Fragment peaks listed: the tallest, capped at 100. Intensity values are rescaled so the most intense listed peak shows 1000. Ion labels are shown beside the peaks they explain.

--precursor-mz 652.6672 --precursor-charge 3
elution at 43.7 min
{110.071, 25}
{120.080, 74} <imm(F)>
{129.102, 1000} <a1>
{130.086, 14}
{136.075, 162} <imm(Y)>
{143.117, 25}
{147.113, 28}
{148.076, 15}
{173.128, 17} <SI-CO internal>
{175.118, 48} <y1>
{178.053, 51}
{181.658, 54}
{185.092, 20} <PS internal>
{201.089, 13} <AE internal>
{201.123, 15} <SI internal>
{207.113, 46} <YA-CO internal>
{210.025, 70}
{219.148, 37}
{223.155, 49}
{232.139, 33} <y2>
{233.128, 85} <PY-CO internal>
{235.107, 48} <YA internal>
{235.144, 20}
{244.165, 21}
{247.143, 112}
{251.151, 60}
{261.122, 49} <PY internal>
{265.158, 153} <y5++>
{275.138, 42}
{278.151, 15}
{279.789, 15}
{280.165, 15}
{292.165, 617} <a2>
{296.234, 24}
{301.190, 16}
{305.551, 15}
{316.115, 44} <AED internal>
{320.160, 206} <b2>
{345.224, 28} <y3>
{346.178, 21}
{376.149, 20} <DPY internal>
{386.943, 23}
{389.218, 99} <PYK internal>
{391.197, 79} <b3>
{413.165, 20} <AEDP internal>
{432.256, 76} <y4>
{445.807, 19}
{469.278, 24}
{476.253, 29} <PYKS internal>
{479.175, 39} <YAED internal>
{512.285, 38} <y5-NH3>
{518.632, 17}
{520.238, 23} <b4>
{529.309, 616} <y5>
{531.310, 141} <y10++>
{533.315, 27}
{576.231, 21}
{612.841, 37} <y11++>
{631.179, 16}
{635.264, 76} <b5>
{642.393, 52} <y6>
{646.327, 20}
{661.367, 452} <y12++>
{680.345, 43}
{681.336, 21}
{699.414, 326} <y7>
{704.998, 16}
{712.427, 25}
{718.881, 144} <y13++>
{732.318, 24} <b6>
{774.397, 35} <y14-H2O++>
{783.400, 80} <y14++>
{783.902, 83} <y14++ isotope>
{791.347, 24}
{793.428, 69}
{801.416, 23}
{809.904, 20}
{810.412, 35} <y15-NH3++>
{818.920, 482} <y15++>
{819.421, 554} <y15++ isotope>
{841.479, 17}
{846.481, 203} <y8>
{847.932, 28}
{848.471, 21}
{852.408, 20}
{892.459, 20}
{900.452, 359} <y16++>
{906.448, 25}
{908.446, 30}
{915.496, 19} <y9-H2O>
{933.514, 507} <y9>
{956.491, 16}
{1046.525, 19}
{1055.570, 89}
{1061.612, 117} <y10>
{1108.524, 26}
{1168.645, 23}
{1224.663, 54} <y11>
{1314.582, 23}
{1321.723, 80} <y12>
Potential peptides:
1. (cam)-VYAEDPYKSFGLPSIGR	probable
Mods: carbamidomethylation on the N-terminus | Molecular formula: C90H134N22O27 | Theoretical neutral mass: 1954.9789 Da | Error: +0.5 ppm | Share of listed intensity explained: 83% | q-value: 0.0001 | Protein match: Propionyl-CoA carboxylase alpha chain, mitochondrial (Pcca, Q91ZA3) | Location: 396-412

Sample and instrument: The sample analysed here came from Mus musculus. Sample conditions: material: keratinocytes; genotype: Cre-inducible TurboID-MAP3K1 transgenic. The peptides come from proteins digested with trypsin. These are HCD spectra acquired on Orbitrap Eclipse.